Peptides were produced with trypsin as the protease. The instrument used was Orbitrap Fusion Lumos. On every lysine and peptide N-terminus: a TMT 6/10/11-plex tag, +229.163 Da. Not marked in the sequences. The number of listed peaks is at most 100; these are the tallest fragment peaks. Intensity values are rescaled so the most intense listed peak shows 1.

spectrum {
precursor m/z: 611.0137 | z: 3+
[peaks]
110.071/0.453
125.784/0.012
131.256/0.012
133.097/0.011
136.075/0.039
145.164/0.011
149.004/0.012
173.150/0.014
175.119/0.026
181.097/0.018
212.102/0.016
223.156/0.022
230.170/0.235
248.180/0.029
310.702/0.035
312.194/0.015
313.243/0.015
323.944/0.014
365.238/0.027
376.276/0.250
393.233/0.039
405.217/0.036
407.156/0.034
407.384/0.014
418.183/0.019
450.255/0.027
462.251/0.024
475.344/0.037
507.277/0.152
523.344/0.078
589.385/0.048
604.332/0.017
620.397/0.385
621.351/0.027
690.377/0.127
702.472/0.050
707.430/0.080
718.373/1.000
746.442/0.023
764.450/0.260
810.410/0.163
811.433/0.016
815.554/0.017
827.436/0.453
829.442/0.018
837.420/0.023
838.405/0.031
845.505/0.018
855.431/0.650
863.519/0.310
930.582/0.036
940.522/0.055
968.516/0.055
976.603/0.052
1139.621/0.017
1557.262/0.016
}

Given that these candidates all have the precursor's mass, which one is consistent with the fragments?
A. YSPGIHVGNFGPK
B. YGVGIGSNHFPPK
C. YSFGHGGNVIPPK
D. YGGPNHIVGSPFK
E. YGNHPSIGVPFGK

(D)
Compare the matched b and y ions: 2 for A, 3 for B, 2 for C, 15 for D and 3 for E.

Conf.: 0.99
Matched peaks: 718.373 is b5; 855.431 is b6; 110.071 is imm. H; 827.436 is a6; 620.397 is y3; 863.519 is y6; 764.450 is y5; 376.276 is y1; 230.170 is tag ion; 507.277 is b3; 690.377 is a5; 707.430 is y4; 523.344 is y2; 968.516 is b7; 940.522 is a7; 976.603 is y7; 393.233 is b1; 136.075 is imm. Y; 310.702 is y3^2; 838.405 is b6-NH3; 450.255 is b2; 365.238 is a1; 746.442 is y5-H2O; 837.420 is b6-H2O; 845.505 is y6-H2O; 604.332 is b4; 212.102 is int PN